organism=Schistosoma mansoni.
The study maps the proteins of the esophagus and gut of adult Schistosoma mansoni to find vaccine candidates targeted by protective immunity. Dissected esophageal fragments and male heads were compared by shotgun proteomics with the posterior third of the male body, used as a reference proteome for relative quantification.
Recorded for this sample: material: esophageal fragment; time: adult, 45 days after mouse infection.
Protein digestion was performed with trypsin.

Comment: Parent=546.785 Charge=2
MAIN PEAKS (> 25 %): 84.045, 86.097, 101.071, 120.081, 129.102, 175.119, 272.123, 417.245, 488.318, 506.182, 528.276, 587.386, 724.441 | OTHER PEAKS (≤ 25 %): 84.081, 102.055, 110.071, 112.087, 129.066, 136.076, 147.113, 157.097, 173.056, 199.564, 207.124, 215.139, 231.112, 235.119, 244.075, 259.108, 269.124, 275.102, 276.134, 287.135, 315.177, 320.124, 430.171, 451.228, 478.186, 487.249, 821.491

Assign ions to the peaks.
- 175.119: y(1) +R
- 488.318: y(4) +SLL
- 587.386: y(5) +V
- 724.441: y(6) +H
- 821.491: y(7) +P
- 506.182: b(4)
- 84.045: a(1)
- 244.075: a(2)
- 478.186: a(4)
- 207.124: internal PH-CO
- 235.119: internal PH
- 86.097: immonium L/I
- 101.071: immonium Q
- 110.071: immonium H
- 112.087: immonium R-NH3

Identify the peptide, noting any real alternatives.
(-17.03)-QC(+57.02)PHVSLLR
Confidence: secure

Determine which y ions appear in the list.
y1, y4, y5, y6 and y7.

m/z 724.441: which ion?
That peak, m/z 724.441, is y(6): the last 6 residues (HVSLLR), charge 1+.

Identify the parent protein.
Putative cap binding protein (A0A3Q0KDZ2), residues 204 to 212.

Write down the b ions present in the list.
b4.